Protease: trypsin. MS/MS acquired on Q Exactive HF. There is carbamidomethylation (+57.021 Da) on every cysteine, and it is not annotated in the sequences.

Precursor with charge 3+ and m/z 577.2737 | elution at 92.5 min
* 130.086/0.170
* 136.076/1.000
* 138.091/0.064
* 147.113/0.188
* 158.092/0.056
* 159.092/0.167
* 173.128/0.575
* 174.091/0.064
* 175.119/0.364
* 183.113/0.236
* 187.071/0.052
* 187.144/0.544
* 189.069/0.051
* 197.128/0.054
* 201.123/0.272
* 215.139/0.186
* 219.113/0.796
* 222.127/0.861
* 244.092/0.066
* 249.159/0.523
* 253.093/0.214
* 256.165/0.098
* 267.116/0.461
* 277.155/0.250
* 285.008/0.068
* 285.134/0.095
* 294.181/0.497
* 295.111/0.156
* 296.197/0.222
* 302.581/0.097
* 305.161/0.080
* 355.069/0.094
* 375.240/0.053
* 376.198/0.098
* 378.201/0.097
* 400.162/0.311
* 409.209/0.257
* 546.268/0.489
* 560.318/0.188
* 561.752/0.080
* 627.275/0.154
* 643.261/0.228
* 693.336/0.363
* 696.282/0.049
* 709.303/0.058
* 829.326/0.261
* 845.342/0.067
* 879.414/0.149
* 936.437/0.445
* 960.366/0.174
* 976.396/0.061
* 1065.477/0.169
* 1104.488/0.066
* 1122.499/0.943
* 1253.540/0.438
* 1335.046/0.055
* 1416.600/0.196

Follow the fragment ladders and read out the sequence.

The precursor is at m/z 577.2737, its charge is 3+, and its neutral mass is 1728.799 Da.

The y ions, taken from the C-terminus, build up from water plus a proton (19.018):
y1 147.113: +128.095 = K
y2 294.181: +147.068 = F
y3 409.209: +115.028 = D
y4 546.268: +137.059 = H
y5 693.336: +147.068 = F
y6 879.414: +186.078 = W
y7 936.437: +57.023 = G
y8 1065.477: +129.040 = E
y9 1122.499: +57.022 = G
y10 1253.540: +131.041 = M
y11 1416.600: +163.060 = Y
From the end of the y ladder to the whole peptide (MH+): 313.21 = a gap that this step does not resolve

These steps get as far as [gap 313.21]YMGEGWFHDFK, leaving the gaps open.

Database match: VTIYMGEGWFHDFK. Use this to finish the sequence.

The gap of 313.21 is VTI, calculated 313.200.
Peptide mass: 1728.797 Da (calculated).

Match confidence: 0.99
Assignments: 130.086 y1-NH3; 136.076 Y immonium; 147.113 y1; 159.092 W immonium; 173.128 a2; 183.113 b2-H2O; 187.071 internal GE; 187.144 internal TI-CO; 189.069 internal MG; 197.128 internal TI-H2O; 201.123 b2; 215.139 internal TI; 244.092 internal GEG; 253.093 internal HD; 267.116 internal YM-CO; 277.155 y2-NH3; 285.134 internal FH; 294.181 y2; 295.111 internal YM; 296.197 b3-H2O; 378.201 internal TIY; 400.162 internal FHD; 409.209 y3; 546.268 y4; 561.752 y9^2; 627.275 y10^2; 693.336 y5; 879.414 y6; 936.437 y7; 1065.477 y8; 1104.488 y9-H2O; 1122.499 y9; 1253.540 y10; 1416.600 y11